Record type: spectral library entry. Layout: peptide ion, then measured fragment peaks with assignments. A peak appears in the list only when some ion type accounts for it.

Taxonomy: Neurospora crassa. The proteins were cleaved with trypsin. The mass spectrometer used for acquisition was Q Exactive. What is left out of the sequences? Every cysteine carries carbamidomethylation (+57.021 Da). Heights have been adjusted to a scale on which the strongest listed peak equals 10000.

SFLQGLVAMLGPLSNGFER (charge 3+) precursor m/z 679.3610
101.0720 <1366> <immonium Q>
104.0540 <3098> <immonium M>
120.0810 <5513> <immonium F>
127.0870 <2334> <int(GP-CO)>
155.0820 <2267> <int(GP)>
158.0930 <1076> <y(1)-NH3+>
175.1190 <3264> <y(1)+>
183.1500 <3037> <int(PL-CO)>
201.1240 <1377> <int(LS)>
207.1130 <6626> <a(2)+>
211.1440 <1206> <int(PL)>
235.1080 <2891> <b(2)+>
242.1500 <1594> <int(LQ)>
299.1700 <2072> <int(LQG)>
341.2200 <1058> <int(GLVA)>
348.1930 <947> <b(3)+>
460.2350 <2148> <y(8)++>
508.2550 <1799> <y(4)+>
622.2980 <2159> <y(5)+>
709.3280 <10000> <y(6)+>
816.4700 <894> <b(8)+>
822.4170 <3027> <y(7)+>
919.4660 <6797> <y(8)+>
959.4550 <1052> <y(9)-NH3+>
976.4870 <8091> <y(9)+>
1089.5590 <1475> <y(10)+>
Confidence: 99%

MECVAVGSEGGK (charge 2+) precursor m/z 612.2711
102.0560 <2491> <immonium E>
104.0540 <4725> <immonium M>
129.1030 <9634> <y(1)-H2O+>
130.0870 <2307> <y(1)-NH3+>
133.0440 <5110> <immonium C(cam)>
147.1130 <4945> <y(1)+>
233.0960 <7289> <a(2)+>
261.0900 <5137> <b(2)+>
261.1560 <5462> <y(3)+>
331.1460 <3320> <int(CVA)>
390.2000 <2084> <y(4)+>
421.1250 <4867> <b(3)+>
534.2530 <9515> <y(6)+>
633.3220 <5572> <y(7)+>
704.3590 <10000> <y(8)+>
803.4240 <3146> <y(9)+>
Confidence: 99%

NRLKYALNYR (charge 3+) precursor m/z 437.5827
112.0880 <774> <immonium R-NH3>
136.0760 <10000> <immonium Y>
158.0930 <1506> <y(1)-NH3+>
175.1190 <4866> <y(1)+>
254.1250 <2047> <b(2)-NH3+>
271.1530 <1849> <b(2)+>
329.1970 <1699> <b(5)-H2O++>
435.2000 <699> <y(3)-NH3+>
452.2250 <3398> <y(3)+>
512.3360 <2568> <b(4)+>
565.3100 <2871> <y(4)+>
636.3480 <3254> <y(5)+>
Confidence: 99%

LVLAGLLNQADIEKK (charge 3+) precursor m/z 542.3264
101.0720 <744> <immonium Q>
129.1030 <3350> <y(1)-H2O+>
130.0870 <1240> <y(1)-NH3+>
147.1130 <2085> <y(1)+>
185.1650 <10000> <a(2)+>
213.1600 <4229> <b(2)+>
242.1510 <4006> <int(LAG)>
275.2080 <1376> <y(2)+>
355.2360 <1151> <int(LAGL)>
404.2510 <722> <y(3)+>
517.3360 <966> <y(4)+>
632.3640 <806> <y(5)+>
703.4020 <1072> <y(6)+>
945.5030 <2136> <y(8)+>
1058.5900 <1238> <y(9)+>
Confidence: 99%